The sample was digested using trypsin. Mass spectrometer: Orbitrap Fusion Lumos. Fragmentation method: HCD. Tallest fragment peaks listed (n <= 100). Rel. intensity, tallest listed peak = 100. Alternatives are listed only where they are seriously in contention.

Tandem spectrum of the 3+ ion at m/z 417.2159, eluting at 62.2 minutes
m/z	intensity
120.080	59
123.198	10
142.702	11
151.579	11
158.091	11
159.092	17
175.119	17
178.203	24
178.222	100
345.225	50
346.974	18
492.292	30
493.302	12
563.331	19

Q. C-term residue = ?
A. Arginine, i.e. R.

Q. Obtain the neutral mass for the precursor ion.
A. Result 1248.626 Da; calc: (m/z − 1.00728) × 3.

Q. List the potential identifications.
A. EK[+114.0429]WEAFGLR
Probability: 0.99
Close rivals: none in contention

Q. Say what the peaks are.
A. 120.08 F immonium; 345.23 y3; 492.29 y4; 563.33 y5; 175.12 y1; 159.09 W immonium; 158.09 y1-NH3

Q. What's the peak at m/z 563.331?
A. Identity of m/z 563.331: y5 - the last 5 residues (AFGLR), charge 1+.

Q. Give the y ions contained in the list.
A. y1, y3, y4 and y5.

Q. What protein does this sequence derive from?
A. Midasin (MDN1, Q9NU22), residues 791 to 799.

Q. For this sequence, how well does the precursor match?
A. From the calculated m/z, 417.2156, an error of +0.6 ppm follows.